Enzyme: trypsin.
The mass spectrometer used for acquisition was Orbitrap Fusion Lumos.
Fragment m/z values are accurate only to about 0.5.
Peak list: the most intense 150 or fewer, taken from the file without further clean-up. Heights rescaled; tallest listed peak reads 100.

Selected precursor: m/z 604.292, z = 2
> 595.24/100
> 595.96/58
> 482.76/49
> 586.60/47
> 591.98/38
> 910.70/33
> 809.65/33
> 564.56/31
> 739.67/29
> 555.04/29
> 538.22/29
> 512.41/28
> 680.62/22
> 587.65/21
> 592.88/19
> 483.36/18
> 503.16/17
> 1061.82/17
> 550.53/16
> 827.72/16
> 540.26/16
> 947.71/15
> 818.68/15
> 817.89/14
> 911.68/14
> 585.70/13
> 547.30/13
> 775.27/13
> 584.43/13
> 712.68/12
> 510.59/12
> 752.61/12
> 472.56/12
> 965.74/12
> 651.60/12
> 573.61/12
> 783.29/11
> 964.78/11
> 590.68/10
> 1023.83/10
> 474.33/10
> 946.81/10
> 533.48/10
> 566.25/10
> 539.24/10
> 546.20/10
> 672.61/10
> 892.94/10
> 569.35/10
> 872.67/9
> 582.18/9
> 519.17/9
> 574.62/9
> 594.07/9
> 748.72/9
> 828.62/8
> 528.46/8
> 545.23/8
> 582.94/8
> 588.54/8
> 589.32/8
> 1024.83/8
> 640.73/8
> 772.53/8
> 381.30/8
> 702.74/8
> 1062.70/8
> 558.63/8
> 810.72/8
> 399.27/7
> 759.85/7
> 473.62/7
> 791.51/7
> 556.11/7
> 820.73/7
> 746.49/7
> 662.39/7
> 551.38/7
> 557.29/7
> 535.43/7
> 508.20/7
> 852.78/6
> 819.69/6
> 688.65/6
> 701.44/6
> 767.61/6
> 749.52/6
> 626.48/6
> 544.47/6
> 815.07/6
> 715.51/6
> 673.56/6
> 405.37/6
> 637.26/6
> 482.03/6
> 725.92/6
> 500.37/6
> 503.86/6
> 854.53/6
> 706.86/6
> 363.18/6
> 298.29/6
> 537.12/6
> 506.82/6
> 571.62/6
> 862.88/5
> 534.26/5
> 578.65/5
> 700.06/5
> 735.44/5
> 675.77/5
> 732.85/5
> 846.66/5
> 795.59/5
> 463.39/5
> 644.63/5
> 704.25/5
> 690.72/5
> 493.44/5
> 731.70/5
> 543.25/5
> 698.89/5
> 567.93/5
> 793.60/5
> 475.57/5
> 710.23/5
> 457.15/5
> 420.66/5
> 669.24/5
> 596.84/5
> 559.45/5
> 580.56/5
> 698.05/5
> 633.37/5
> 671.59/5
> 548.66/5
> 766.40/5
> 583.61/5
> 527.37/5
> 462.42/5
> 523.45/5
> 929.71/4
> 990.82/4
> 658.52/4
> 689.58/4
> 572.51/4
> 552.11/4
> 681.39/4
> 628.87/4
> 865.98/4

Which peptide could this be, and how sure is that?
DQHFFASIDK
Posterior probability: 95%

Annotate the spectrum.
381.30 b3 | 462.42 y4 | 482.76 y8^2+ | 528.46 b4 | 533.48 y5 | 595.24 p-H2O^2+ | 658.52 b5-NH3 | 680.62 y6 | 746.49 b6 | 827.72 y7 | 828.62 y7 M+1 | 946.81 b8 | 947.71 y8-NH3 | 964.78 y8 | 1061.82 b9 | 1062.70 b9 M+1